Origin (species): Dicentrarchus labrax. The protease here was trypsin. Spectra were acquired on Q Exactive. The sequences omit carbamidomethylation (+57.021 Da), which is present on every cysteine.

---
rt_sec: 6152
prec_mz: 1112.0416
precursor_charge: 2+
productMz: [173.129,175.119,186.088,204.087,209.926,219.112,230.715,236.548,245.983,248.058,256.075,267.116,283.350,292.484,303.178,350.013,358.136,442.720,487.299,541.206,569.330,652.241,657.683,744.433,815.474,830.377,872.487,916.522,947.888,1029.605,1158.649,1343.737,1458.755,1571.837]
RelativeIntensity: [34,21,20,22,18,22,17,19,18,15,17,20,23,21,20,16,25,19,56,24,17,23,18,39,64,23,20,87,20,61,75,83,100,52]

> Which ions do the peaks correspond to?
175.119,y1
186.088,int GQ
267.116,a2
303.178,y2
358.136,int DGGQ
487.299,y4
652.241,b6
744.433,y7
815.474,y8
916.522,y9
1029.605,y10
1158.649,y11
1343.737,y13
1458.755,y14
1571.837,y15

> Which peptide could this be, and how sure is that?
YMDGGQIDGQEITASAVLAQR
How sure: confident, 99%

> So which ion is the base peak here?
The peak at m/z 1458.755 is the ion y14, which here means the last 14 residues (DGQEITASAVLAQR), charge 1+.

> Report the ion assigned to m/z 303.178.
It is y2 at m/z 303.178: the last 2 residues (QR), charge 1+.